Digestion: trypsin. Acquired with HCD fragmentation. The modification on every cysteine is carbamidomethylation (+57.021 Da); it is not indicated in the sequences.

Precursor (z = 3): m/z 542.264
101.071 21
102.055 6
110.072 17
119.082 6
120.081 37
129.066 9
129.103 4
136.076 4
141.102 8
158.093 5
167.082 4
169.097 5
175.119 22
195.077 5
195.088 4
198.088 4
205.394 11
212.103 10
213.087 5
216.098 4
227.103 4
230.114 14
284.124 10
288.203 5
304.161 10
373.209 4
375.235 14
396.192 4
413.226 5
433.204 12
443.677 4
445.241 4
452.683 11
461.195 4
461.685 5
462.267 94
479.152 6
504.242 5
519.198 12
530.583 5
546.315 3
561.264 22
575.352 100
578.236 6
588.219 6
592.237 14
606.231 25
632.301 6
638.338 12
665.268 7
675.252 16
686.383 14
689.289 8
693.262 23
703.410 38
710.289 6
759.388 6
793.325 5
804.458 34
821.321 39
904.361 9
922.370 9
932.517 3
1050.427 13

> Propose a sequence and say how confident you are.
1. SRDCSSQTQISSLR - 99%

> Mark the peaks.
{"101.07": "Imm-Q", "158.09": "y1-NH3", "175.12": "y1", "198.09": "internal SQ-H2O", "212.10": "internal QT-H2O", "216.10": "internal SQ", "230.11": "internal QT", "288.20": "y2", "375.24": "y3", "445.24": "y4-NH3", "452.68": "b8-H2O++", "461.69": "b8++", "462.27": "y4", "519.20": "b4", "575.35": "y5", "578.24": "a5", "588.22": "b5-H2O", "606.23": "b5", "665.27": "a6", "675.25": "b6-H2O", "686.38": "y6-NH3", "693.26": "b6", "703.41": "y6", "793.33": "a7", "804.46": "y7", "821.32": "b7", "904.36": "b8-H2O", "922.37": "b8", "932.52": "y8", "1050.43": "b9"}

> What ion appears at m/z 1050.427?
m/z 1050.427 = b9; the first 9 residues (SRDCSSQTQ), charge 1+.

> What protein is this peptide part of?
Structure-specific endonuclease subunit SLX4 (SLX4, Q8IY92), residues 1266 to 1279.

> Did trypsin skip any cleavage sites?
The peptide has 1, after R2.

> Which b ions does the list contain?
b4, b5, b6, b7, b8 and b9.